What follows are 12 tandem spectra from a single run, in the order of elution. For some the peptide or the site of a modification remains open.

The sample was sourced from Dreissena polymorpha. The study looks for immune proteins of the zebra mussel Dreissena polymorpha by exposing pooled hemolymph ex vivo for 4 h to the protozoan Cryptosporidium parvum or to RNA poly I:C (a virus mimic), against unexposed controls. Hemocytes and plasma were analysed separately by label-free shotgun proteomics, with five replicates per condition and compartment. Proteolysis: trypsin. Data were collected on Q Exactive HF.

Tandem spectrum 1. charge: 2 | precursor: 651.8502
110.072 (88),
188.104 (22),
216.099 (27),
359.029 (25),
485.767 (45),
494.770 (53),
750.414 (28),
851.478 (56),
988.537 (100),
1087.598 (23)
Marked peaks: 851.48 = y6, 988.54 = y7, 494.77 = y7^2, 1087.60 = y8, 216.10 = b2, 485.77 = y7-18^2, 188.10 = a2, 110.07 = Imm-H
Leading candidate: NTVHTYK[Carbamidomethyl]NLR 35%

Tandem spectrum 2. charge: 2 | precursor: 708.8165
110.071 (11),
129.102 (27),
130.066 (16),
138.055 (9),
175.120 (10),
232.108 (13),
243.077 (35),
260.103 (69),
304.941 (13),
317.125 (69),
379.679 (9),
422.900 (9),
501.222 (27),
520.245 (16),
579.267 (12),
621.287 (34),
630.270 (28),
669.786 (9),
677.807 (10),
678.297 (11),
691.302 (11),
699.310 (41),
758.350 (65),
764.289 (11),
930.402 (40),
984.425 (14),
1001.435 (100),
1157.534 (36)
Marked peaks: 175.12 = y1, 520.25 = y6, 621.29 = y7, 758.35 = y8, 379.68 = y8^2, 930.40 = y10, 1001.44 = y11, 501.22 = y11^2, 1157.53 = y13, 579.27 = y13^2, 260.10 = b2, 317.13 = b3, 984.43 = b10, 232.11 = a2, 110.07 = Imm-H
Leading candidate: GW[Oxidation]GVAGDHTSGGGSR 75%

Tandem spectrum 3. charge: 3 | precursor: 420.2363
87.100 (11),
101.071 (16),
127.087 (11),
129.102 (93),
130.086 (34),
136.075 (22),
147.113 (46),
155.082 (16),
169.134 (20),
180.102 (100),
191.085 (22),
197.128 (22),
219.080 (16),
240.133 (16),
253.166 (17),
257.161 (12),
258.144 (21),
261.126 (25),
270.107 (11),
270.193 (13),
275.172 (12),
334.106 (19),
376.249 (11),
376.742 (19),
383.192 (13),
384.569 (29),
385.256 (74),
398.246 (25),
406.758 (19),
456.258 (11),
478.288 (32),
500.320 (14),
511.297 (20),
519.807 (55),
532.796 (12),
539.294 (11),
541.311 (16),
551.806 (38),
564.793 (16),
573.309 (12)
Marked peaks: 147.11 = y1, 275.17 = y2, 500.32 = y4, 385.26 = y6^2, 478.29 = y8^2, 551.81 = y9^2, 130.09 = y1-17, 257.16 = y2-18, 258.14 = y2-17, 376.74 = y6-17^2, 519.81 = y9-64^2, 240.13 = b2-64, 129.10 = a1, 334.11 = int M[Oxidation]AD, 456.26 = int ADLR, 101.07 = Imm-Q
Leading candidate: [Carbamyl]-IM[Oxidation]ADLRPKQK 85%

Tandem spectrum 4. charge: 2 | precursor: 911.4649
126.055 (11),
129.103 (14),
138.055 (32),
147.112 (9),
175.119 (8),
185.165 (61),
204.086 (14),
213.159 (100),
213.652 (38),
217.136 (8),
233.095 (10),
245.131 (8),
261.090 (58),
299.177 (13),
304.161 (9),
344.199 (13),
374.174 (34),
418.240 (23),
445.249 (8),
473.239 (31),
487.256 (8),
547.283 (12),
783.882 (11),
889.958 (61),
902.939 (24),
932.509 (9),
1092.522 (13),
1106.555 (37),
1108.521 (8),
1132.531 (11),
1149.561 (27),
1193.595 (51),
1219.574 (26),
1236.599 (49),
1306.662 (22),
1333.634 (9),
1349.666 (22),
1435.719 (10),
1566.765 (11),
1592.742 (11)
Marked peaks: 147.11 = y1, 418.24 = y3, 547.28 = y4, 932.51 = y7, 1149.56 = y9, 1236.60 = y10, 1349.67 = y11, 213.16 = b2, 344.20 = b3, 473.24 = b4, 129.10 = y1-18, 1132.53 = y9-17, 1219.57 = y10-17, 1592.74 = y13-17, 185.17 = a2, 445.25 = a4, 902.94 = precursor-17^2, 217.14 = int LM-28, 233.10 = int ME-28, 245.13 = int LM, 261.09 = int ME, 374.17 = int LME, 487.26 = int LMEL
Leading candidate: VLMELSGC[Carbamidomethyl]TLK[Carbamyl]ERDK 85%

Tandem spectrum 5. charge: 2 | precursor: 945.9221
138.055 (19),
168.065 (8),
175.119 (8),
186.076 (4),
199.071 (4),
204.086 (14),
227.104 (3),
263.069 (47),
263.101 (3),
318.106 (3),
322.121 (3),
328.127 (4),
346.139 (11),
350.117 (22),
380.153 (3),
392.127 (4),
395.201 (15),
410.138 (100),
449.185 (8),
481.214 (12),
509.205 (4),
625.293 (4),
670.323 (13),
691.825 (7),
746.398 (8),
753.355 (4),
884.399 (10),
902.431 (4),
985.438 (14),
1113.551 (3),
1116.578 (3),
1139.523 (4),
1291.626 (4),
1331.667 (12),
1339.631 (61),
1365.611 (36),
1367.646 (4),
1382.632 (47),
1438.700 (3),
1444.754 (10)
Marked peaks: 175.12 = y1, 395.20 = y3, 625.29 = y5, 753.36 = y6, 884.40 = y7, 985.44 = y8, 1382.63 = y11, 691.83 = y11^2, 263.07 = b2, 410.14 = b3, 509.21 = b4, 1139.52 = y9-17, 1365.61 = y11-17, 199.07 = b2-64, 346.14 = b3-64, 392.13 = b3-18, 481.21 = a4, 227.10 = int PE, 263.10 = int DF
Leading candidate: M[Oxidation]DFVPEK[Carbamyl]TMQTEGYR 85%

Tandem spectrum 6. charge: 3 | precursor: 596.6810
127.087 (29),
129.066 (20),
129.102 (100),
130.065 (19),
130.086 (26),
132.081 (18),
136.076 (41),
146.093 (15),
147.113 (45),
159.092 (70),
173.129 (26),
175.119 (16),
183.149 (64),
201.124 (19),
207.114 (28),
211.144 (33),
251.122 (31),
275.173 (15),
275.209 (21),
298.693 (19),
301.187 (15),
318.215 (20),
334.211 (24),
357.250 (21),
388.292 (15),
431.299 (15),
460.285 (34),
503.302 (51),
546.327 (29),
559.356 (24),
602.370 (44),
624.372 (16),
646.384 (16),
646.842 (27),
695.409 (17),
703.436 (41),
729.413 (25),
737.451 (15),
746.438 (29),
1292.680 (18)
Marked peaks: 147.11 = y1, 318.22 = y2, 431.30 = y3, 546.33 = y4, 746.44 = y6, 211.14 = b2, 624.37 = b6, 737.45 = b7, 129.10 = y1-18, 130.09 = y1-17, 301.19 = y2-17, 729.41 = y6-17, 275.17 = b5-18^2, 183.15 = a2
Leading candidate: IPLKDGIASFTVDIK[Carbamyl]K 90%

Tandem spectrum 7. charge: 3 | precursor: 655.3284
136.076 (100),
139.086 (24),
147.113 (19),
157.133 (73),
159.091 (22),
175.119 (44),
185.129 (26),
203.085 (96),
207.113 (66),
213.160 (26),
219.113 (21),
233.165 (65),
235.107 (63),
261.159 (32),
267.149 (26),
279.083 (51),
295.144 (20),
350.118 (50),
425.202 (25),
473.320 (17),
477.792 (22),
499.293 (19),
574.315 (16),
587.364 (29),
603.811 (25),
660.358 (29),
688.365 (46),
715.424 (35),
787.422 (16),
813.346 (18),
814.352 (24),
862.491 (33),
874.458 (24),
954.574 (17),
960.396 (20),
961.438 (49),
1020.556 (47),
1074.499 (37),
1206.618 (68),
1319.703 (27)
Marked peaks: 175.12 = y1, 473.32 = y4, 587.36 = y5, 715.42 = y6, 862.49 = y7, 1020.56 = y9, 1206.62 = y11, 603.81 = y11^2, 1319.70 = y12, 660.36 = y12^2, 279.08 = b2, 350.12 = b3, 814.35 = b7
Leading candidate: M[Oxidation]MAFFLGEGTFQNGLKR at M+1 55% or MM[Oxidation]AFFLGEGTFQNGLKR at M+1 45%
The site of the modification is ambiguous.

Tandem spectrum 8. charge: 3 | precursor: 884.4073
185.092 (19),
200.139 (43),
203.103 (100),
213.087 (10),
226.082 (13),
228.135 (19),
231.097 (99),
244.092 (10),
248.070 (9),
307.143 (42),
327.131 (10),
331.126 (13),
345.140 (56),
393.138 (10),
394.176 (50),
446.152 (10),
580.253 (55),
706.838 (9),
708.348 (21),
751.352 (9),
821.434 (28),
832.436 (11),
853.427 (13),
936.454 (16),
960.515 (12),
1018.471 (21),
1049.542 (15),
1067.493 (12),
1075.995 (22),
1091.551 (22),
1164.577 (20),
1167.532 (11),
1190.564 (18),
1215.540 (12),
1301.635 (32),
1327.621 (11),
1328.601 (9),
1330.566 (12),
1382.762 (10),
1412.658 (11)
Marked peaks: nothing assigned
Leading candidate: no reliable match

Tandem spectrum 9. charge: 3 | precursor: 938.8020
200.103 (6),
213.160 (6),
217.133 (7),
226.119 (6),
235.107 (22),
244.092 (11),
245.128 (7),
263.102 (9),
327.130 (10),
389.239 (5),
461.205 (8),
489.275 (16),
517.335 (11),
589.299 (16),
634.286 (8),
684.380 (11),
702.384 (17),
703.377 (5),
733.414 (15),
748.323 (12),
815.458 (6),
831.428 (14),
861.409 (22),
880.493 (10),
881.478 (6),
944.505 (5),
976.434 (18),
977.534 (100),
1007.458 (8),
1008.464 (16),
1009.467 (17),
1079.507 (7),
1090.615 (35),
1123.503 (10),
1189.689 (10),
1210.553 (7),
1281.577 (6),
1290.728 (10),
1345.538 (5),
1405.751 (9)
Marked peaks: 389.24 = y3, 517.34 = y4, 733.41 = y6, 880.49 = y7, 977.53 = y8, 489.28 = y8^2, 1090.62 = y9, 1189.69 = y10, 1290.73 = y11, 1405.75 = y12, 703.38 = y12^2, 634.29 = b5, 748.32 = b6, 861.41 = b7, 976.43 = b8, 1123.50 = b9, 1210.55 = b10, 1281.58 = b11, 200.10 = int AQ, 213.16 = int VL, 217.13 = int PF-28, 235.11 = int FS, 244.09 = int EN, 245.13 = int PF, 263.10 = int DF, 461.21 = int PFSE, 589.30 = int PFSEK, 702.38 = int PFSEKL
Leading candidate: GFNK[Carboxymethyl]ENIDFSAQDTVLPFSEKLEK 30% or [Carboxymethyl]-GFNKENIDFSAQDTVLPFSEKLEK 30%
The site of the modification is ambiguous.

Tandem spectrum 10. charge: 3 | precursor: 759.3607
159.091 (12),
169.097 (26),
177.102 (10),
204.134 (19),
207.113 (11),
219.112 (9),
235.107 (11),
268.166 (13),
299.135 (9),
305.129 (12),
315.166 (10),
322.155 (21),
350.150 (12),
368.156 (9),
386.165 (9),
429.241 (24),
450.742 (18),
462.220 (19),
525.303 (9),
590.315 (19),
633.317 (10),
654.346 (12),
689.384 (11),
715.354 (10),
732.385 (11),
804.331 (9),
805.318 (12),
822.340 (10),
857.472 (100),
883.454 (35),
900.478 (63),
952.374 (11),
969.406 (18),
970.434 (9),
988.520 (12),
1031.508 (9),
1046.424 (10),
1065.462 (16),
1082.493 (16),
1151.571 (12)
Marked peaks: 204.13 = y2, 462.22 = y4, 633.32 = y5, 732.39 = y6, 900.48 = y8, 450.74 = y8^2, 1031.51 = y9, 350.15 = b2, 822.34 = b7, 969.41 = b8, 1082.49 = b9, 315.17 = y3-18, 715.35 = y6-17, 883.45 = y8-17, 804.33 = b7-18, 805.32 = b7-17, 952.37 = b8-17, 1065.46 = b9-17, 322.16 = a2, 169.10 = int PA, 207.11 = int SF-28, 235.11 = int SF, 268.17 = int PAV, 299.14 = int PSN, 386.17 = int SPSN, 159.09 = Imm-W
Leading candidate: WYSPSNSFIYMPAVK[Carbamyl]EEGK 90%

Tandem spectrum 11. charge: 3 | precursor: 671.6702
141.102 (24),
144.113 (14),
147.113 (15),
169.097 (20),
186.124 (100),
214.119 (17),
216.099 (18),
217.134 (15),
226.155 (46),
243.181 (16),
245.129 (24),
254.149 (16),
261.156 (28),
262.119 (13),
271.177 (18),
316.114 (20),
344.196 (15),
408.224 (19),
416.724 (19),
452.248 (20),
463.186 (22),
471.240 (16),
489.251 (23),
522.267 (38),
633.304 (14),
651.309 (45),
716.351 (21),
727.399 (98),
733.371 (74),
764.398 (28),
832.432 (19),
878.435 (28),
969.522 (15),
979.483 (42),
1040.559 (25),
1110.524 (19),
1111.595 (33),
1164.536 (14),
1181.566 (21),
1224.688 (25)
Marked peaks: 147.11 = y1, 261.16 = y2, 408.22 = y3, 522.27 = y4, 651.31 = y5, 764.40 = y6, 878.44 = y7, 979.48 = y8, 1110.52 = y9, 1181.57 = y10, 271.18 = b2, 489.25 = b4, 245.13 = b4^2, 733.37 = b6, 832.43 = b7, 416.72 = b7^2, 633.30 = y5-18, 1164.54 = y10-17, 254.15 = b2-17, 471.24 = b4-18, 716.35 = b6-17, 144.11 = a1, 243.18 = a2, 216.10 = int TN, 262.12 = int NF, 344.20 = int PFV
Leading candidate: [Carbamyl]-KVMSPFVAMTNIENFNK 65% or K[Carbamyl]VMSPFVAMTNIENFNK 25%
The site of the modification is ambiguous.

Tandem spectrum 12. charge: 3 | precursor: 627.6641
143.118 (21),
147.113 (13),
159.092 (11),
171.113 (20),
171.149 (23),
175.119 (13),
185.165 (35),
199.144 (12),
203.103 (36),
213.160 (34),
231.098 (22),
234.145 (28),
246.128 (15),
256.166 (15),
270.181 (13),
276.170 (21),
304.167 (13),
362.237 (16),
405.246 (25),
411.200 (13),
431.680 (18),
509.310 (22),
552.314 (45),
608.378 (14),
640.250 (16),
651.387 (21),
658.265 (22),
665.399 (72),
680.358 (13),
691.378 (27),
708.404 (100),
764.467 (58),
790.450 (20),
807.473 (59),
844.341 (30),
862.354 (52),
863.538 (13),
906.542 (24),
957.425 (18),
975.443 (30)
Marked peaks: 147.11 = y1, 234.15 = y2, 405.25 = y3, 552.31 = y4, 651.39 = y5, 708.40 = y6, 807.47 = y7, 906.54 = y8, 231.10 = b2, 658.27 = b7, 862.35 = b9, 975.44 = b10, 691.38 = y6-17, 790.45 = y7-17, 844.34 = b9-18, 957.43 = b10-18, 203.10 = a2, 143.12 = int GL-28, 171.11 = int GL, 171.15 = int VV-28, 185.17 = int LV-28, 199.14 = int VV, 213.16 = int LV, 256.17 = int VVG, 270.18 = int GLV, 304.17 = int GVF
Leading candidate: TEDSGPAFGLVVGVFK[Carbamyl]SK 90%